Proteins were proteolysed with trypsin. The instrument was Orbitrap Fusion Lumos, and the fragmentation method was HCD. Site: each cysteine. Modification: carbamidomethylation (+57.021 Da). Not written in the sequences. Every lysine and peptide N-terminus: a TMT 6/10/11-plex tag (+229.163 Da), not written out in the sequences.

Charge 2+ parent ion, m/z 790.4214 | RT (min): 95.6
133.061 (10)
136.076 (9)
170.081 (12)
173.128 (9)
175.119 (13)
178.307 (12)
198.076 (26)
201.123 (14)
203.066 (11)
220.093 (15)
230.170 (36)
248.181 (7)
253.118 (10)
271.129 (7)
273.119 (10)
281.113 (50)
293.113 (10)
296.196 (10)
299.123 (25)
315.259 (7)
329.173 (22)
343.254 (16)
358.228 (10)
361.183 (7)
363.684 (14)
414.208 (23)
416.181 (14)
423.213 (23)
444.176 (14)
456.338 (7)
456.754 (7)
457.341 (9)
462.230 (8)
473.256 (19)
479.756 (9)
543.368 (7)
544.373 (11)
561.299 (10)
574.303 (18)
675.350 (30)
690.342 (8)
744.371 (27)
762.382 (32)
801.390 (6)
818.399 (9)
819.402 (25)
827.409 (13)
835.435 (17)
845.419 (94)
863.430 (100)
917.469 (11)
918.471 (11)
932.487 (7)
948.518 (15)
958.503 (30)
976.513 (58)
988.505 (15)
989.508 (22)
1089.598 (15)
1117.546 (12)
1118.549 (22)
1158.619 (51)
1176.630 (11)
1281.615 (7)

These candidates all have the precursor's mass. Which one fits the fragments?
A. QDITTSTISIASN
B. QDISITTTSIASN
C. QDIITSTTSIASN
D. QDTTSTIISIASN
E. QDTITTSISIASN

The answer is QDTTSTIISIASN, option D. b and y ions matched to peaks: 7 for A, 6 for B, 6 for C, 11 for D and 8 for E.

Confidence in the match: 99%
Fragment assignments:
y1 133.061
y2 220.093
b1 358.228
b2 473.256
b3 574.303
b4 675.350
b5 762.382
b6 863.430
b7 976.513
b8 1089.598
b9 1176.630
y2-NH3 203.066
y3-H2O 273.119
y10-NH3 989.508
b5-H2O 744.371
b6-H2O 845.419
b7-H2O 958.503
b9-H2O 1158.619
a6 835.435
a7 948.518
int. IS-CO 173.128
int. IS 201.123
intact tag 230.170